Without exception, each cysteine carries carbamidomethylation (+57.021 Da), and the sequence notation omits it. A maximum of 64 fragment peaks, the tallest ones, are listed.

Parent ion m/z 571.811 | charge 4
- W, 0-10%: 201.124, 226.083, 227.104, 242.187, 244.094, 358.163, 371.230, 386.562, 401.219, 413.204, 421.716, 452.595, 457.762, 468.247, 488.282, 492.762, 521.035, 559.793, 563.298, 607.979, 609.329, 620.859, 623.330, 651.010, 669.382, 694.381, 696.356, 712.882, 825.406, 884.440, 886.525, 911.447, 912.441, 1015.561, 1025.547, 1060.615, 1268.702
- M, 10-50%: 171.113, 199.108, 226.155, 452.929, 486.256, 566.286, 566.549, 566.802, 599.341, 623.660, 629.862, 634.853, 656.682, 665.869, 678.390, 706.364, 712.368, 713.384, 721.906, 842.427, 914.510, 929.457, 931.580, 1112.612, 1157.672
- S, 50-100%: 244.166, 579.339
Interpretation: KLEDINESPTPEGFTRIIPK
ID confidence: confident
Modifications: none; Calculated mass: 2283.2111 Da; Explained intensity: 65%; Cleavages seen: 12 of 19; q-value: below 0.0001; Neutral mass: 2283.215 Da
Fragment matches: y2 +PK = 244.166, y8 = 931.580, y9 +E = 1060.615, y10 +P = 1157.672, y10²⁺ = 579.339, y10³⁺ = 386.562, y11²⁺ +T = 629.862, y12²⁺ +P = 678.390, y12³⁺ = 452.595, y13²⁺ +S = 721.906, b2 +KL = 242.187, b3 +E = 371.230, b4 +D = 486.256, b5 +I = 599.341, b6 +N = 713.384, b7 +E = 842.427, b7²⁺ = 421.716, b8 +S = 929.457, y2-H2O = 226.155, y11-H2O²⁺ = 620.859, y12-H2O²⁺ = 669.382, b4-H2O = 468.247, b6-NH3 = 696.356, b7-NH3 = 825.406, b7-NH3²⁺ = 413.204, b8-H2O = 911.447, b8-NH3 = 912.441, internal PT-CO = 171.113, internal PT = 199.108, internal NE-H2O = 226.083, internal PE = 227.104, internal NE = 244.094, internal LED = 358.163, y12³⁺ M+1 = 452.929

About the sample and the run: The sample was obtained from Mus musculus. Proteins were subjected to digestion with trypsin. Data were collected with HCD fragmentation on Q Exactive.